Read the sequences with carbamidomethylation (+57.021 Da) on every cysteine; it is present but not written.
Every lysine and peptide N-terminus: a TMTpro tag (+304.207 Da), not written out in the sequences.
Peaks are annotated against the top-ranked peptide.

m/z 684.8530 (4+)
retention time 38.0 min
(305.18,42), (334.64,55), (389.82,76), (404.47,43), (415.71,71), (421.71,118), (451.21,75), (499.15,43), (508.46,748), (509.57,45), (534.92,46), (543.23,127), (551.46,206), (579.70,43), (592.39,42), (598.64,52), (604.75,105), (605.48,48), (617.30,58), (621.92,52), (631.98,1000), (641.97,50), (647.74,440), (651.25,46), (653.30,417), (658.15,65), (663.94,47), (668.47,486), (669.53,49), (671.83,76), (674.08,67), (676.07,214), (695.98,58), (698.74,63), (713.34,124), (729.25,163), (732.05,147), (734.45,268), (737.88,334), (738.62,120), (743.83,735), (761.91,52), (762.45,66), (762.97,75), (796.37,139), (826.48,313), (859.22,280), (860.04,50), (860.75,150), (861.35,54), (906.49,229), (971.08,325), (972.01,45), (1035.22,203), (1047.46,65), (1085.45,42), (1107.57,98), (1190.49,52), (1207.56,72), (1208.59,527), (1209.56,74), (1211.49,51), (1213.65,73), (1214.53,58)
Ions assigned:
m/z 451.21: y1
m/z 508.46: y2
m/z 668.47: y3
m/z 796.37: y4
m/z 1085.45: y6
m/z 737.88: y9^2+
m/z 732.05: y13^3+
m/z 631.98: b6^2+
m/z 761.91: b8^2+
m/z 826.48: b9^2+
m/z 551.46: b9^3+
m/z 906.49: b10^2+
m/z 604.75: b10^3+
m/z 971.08: b11^2+
m/z 647.74: b11^3+
m/z 1035.22: b12^2+
m/z 743.83: b13^3+
m/z 543.23: b2 or y6^2+
m/z 729.25: y9-18^2+ or y9-17^2+
m/z 509.57: y2 M+1
m/z 669.53: y3 M+1
Best match: THTGEKPYECEQCGK
Match probability: 0.99
Molecular formula: C98[13C]21H189N25[15N]6O37S2; Bond coverage: 9 of 14; Order not fixed by the main ion series: T1-H2, T3-K6, P7-Y8

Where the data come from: Sample species: Mus musculus. The sample: material: retina; mixed conditions: nine mouse strains at 4, 12 and 18 months, both sexes, plus pooled carrier channel. Protease for the digest: trypsin. The spectra come from Orbitrap Eclipse, and fragmentation was by CID. Fragment tolerance: 0.5 m/z.